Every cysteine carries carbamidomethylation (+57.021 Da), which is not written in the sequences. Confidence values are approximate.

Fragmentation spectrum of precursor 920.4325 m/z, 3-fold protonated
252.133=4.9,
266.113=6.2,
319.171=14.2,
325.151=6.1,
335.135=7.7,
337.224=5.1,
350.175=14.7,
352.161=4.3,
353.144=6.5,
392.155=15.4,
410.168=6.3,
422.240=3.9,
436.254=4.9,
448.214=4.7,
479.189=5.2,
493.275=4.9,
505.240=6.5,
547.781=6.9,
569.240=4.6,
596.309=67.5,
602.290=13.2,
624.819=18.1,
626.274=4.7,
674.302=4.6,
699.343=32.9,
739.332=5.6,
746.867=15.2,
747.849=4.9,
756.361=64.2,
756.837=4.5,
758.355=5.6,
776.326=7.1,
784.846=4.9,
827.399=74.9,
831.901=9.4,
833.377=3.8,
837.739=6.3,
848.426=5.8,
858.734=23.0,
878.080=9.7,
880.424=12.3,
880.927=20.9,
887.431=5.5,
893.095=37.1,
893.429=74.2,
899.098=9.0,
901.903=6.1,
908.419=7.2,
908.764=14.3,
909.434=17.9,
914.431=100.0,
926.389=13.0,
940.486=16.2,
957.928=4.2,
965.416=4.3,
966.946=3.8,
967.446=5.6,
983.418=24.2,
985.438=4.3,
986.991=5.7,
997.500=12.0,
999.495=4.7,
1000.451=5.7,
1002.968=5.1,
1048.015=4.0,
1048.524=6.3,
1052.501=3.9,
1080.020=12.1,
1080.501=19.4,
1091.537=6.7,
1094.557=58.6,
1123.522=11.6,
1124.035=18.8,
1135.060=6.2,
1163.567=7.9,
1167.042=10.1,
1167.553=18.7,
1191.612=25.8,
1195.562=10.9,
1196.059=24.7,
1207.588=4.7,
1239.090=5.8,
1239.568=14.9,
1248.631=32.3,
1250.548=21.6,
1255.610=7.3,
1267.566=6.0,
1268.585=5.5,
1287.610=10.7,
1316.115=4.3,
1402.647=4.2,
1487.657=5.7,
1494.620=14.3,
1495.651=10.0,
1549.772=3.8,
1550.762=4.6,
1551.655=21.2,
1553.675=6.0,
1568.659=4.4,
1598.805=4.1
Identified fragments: internal-GPP = 252.133, b3-17 = 266.113, y3 = 319.171, internal-GPP[+15.9949]G = 325.151, y7^2 = 350.175, b4-18 = 352.161, b4-17 = 353.144, b5-17 = 410.168, internal-PPGLA = 436.254, y4 = 448.214, internal-PPGLAG = 493.275, y5 = 505.240, y12^2 = 547.781, internal-PP[+15.9949]GPM[+15.9949]G = 569.240, y13^2 = 596.309, y6 = 602.290, y14^2 = 624.819, b15-17^2 = 674.302, y7 = 699.343, y8-17 = 739.332, y16^2 = 746.867, y8 = 756.361, b17-17^2 = 776.326, b17^2 = 784.846, y9 = 827.399, y18^2 = 831.901, b18^2 = 833.377, y19-64^2 = 848.426, y28^3 = 858.734, y19^2 = 880.424, y19^2 13C = 880.927, precursor-64^3 = 899.098, b20-17^2 = 901.903, precursor-18^3 = 914.431, b10-17 = 926.389, y10 = 940.486, b21-18^2 = 957.928, b21^2 = 966.946, b21^2 13C = 967.446, b11-17 = 983.418, y21^2 = 986.991, y11 = 997.500, b11 = 1000.451, y23-64^2 = 1048.015, y23-64^2 13C = 1048.524, y23^2 = 1080.020, y24-64^2 = 1091.537, y12 = 1094.557, y24^2 = 1123.522, y26-64^2 = 1163.567, y25^2 = 1167.042, y25^2 13C = 1167.553, y13 = 1191.612, y26^2 = 1195.562, y26^2 13C = 1196.059, y27^2 = 1239.090, a14 = 1239.568, y14 = 1248.631, b14-17 = 1250.548, y28-64^2 = 1255.610, b14 = 1267.566, y28^2 = 1287.610, y29^2 = 1316.115, b16-17 = 1494.620, b17-17 = 1551.655, b17 = 1568.659
Top candidate: QGPSGSSGERGPP[+15.9949]GPM[+15.9949]GPPGLAGPPGESGR - doubtful, 35% or QGPSGSSGERGPP[+15.9949]GP[+15.9949]MGPPGLAGPPGESGR - doubtful, 35% or something else - doubtful, 30%
The site of the modification is ambiguous.
Precursor neutral mass: 2758.276 Da

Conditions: The sample originates from Mus musculus. Retinal proteomes of inherited retinal degeneration mouse models were compared with age- and sex-matched wild-type mice to find shared disease pathways and possible drug targets in retinitis pigmentosa. This set holds the rd10 cohort reared in darkness to postnatal day 28, then moved to cyclic light and sampled at postnatal day 38, with 6 rd10 and 6 wild-type retinas analysed by data-dependent acquisition. The sample: material: retina; genotype: Pde6b rd10 homozygous; health: retinitis pigmentosa model; time: postnatal day 38; setting: dark rearing to postnatal day 28, then cyclic light rearing for 9 days; sex: female. Proteins were proteolysed with trypsin. For these measurements the instrument was Q Exactive and fragmentation was done by HCD.